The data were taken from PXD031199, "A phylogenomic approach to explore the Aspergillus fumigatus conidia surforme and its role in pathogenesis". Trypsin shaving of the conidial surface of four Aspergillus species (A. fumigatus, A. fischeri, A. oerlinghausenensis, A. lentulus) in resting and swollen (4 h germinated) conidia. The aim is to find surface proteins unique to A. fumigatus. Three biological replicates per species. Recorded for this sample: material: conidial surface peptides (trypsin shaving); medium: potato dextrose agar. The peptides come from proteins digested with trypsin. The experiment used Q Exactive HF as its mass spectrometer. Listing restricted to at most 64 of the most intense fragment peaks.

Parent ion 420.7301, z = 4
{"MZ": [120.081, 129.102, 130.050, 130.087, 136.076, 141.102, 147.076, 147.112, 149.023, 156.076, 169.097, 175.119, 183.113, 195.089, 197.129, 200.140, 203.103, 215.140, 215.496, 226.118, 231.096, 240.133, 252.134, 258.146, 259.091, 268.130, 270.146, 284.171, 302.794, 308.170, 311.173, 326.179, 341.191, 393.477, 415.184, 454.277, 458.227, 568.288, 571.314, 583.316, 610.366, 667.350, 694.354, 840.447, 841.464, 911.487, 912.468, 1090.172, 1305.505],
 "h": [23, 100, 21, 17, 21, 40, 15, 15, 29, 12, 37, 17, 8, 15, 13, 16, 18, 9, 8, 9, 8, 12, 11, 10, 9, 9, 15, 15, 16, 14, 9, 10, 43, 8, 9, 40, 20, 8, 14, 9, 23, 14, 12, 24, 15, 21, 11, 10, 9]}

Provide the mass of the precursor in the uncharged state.
It comes to 1678.891 Da, via (m/z − 1.00728) × 4.

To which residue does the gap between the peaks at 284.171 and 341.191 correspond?
The gap equals 57.020 and corresponds to glycine (G), which has a residue mass of 57.021.

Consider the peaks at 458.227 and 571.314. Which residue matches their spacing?
The spacing of 113.087 matches leucine or isoleucine (L/I), whose residue mass is 113.084.

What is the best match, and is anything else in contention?
AKEEITPATEGVLGHK
Assignment confidence: 99%
Competing matches: none

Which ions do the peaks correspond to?
129.102,y(1)-H2O
130.087,y(1)-NH3
147.112,y(1)
183.113,b(2)-NH3
200.140,b(2)
252.134,internal-TPA-H2O
270.146,internal-TPA
284.171,y(2)
308.170,internal-LGH
311.173,b(3)-H2O
341.191,y(3)
454.277,y(4)
458.227,b(4)
571.314,b(5)
610.366,y(6)
667.350,y(13)-H2O^2+
840.447,b(8)
911.487,y(9)

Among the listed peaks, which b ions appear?
b2, b4, b5 and b8.

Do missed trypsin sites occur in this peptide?
1 (after K2).